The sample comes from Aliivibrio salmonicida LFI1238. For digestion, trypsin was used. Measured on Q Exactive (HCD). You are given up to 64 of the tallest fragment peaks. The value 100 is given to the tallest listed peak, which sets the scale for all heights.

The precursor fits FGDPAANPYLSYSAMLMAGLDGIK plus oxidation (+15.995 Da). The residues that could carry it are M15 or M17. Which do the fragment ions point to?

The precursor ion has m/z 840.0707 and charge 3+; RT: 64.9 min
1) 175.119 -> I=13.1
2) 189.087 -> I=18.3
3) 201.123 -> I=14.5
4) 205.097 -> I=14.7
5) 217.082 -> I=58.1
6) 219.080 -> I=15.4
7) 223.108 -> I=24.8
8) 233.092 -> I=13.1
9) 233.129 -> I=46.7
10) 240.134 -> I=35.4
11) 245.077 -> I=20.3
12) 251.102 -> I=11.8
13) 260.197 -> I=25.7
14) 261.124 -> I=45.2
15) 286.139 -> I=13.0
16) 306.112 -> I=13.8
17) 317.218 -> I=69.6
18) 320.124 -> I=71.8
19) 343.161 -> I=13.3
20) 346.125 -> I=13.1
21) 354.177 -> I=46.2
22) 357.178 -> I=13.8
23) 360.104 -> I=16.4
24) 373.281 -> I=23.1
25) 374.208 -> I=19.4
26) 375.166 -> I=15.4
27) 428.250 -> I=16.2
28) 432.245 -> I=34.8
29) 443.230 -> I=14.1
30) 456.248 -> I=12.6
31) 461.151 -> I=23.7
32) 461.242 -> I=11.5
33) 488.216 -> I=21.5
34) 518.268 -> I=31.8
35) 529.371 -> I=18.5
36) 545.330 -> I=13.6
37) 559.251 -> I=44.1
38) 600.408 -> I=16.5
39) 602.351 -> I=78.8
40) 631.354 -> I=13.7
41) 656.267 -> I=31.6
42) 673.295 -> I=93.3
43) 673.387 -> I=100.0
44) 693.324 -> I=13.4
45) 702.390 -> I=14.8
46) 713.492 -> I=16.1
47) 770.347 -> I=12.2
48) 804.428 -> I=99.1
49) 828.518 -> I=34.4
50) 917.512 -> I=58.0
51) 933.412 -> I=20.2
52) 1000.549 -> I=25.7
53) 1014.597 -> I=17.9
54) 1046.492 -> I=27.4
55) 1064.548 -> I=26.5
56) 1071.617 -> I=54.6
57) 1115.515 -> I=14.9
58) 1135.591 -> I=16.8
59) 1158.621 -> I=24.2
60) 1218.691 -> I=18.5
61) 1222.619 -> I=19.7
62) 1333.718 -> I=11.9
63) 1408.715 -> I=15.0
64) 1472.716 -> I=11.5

M15 bears the modification, and the peptide is FGDPAANPYLSYSAM[+15.9949]LMAGLDGIK. It is M15, and not M17, that fits y8 at 804.428 and y9 at 917.512.

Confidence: 0.99
Explained peaks:
260.197 y2
317.218 y3
432.245 y4
545.330 y5
602.351 y6
673.387 y7
804.428 y8
917.512 y9
1064.548 y10
1135.591 y11
1222.619 y12
1472.716 y14
205.097 b2
320.124 b3
488.216 b5
559.251 b6
673.295 b7
770.347 b8
933.412 b9
1046.492 b10
1000.549 y10-CH4SO
1158.621 y12-CH4SO
1408.715 y14-CH4SO
656.267 b7-NH3
1115.515 b11-H2O
201.123 LS internal
219.080 AM[+15.9949] internal
223.108 SY-CO internal
233.092 SY-H2O internal
233.129 PY-CO internal
240.134 PAA internal
251.102 SY internal
261.124 PY internal
286.139 GLD internal
306.112 SAM[+15.9949] internal
343.161 GLDG internal
354.177 PAAN internal
357.178 AGLD internal
374.208 PYL internal
375.166 NPY internal
461.242 PYLS internal
Apparently also in the isolation window: TDEDFGWDLAGVILK [z=2] - b2 217.082, b3 346.125, y3 373.281, b4 461.151, y5 529.371, y6 600.408, y7 713.492, y8 828.518, y9 1014.597, y10 1071.617, y11 1218.691, y12 1333.718